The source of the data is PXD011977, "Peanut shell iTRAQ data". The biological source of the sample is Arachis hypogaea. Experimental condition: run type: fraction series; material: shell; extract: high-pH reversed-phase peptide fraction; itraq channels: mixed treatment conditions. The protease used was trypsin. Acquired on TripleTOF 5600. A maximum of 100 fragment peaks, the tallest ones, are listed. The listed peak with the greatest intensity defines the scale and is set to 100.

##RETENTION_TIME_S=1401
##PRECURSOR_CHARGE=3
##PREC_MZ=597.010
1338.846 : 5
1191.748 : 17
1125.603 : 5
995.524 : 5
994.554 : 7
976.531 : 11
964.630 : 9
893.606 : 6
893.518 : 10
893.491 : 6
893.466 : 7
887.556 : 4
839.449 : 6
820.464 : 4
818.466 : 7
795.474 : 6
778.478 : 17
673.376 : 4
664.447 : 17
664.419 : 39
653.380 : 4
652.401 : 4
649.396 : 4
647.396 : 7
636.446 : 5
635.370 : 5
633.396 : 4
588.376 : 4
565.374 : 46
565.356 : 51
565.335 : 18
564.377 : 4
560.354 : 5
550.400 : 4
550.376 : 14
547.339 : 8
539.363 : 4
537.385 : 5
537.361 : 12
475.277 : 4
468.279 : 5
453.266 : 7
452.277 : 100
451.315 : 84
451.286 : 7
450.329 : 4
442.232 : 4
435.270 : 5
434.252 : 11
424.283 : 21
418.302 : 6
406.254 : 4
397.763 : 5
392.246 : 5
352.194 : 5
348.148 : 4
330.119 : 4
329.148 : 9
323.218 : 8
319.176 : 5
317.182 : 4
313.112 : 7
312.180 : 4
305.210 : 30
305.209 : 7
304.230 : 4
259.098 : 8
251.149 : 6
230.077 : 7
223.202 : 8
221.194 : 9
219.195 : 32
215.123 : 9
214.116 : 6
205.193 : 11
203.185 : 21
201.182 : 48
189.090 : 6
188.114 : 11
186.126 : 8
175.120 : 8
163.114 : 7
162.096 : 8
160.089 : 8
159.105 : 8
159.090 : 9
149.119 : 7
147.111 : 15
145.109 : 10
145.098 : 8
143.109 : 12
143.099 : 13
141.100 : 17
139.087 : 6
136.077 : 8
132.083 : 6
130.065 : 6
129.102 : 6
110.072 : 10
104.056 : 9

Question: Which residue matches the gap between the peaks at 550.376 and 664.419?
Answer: The gap comes to 114.043. The residue that fits is asparagine (N), residue mass 114.043.

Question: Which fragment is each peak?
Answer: y1 +K[iTRAQ8plex] at 451.315 | y2 +V at 550.376 | y3 +N at 664.419 | y4 +M at 795.474 | b1 +[iTRAQ8plex]-F at 452.277 | b2 +I at 565.356 | b4 +VN at 778.478 | b5 +D at 893.491 | b6 +T at 994.554 | b7 +M at 1125.603 | y3-NH3 at 647.396 | b6-H2O at 976.531 | a1 at 424.283 | a2 at 537.361 | a3 at 636.446 | tag ion at 305.210

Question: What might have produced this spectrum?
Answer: [iTRAQ8plex]-FIVNDTMNVK[iTRAQ8plex]
Assignment confidence: probable

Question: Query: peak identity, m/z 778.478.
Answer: The peak at m/z 778.478 comes from b4, that is, the first 4 residues (FIVN), charge 1+.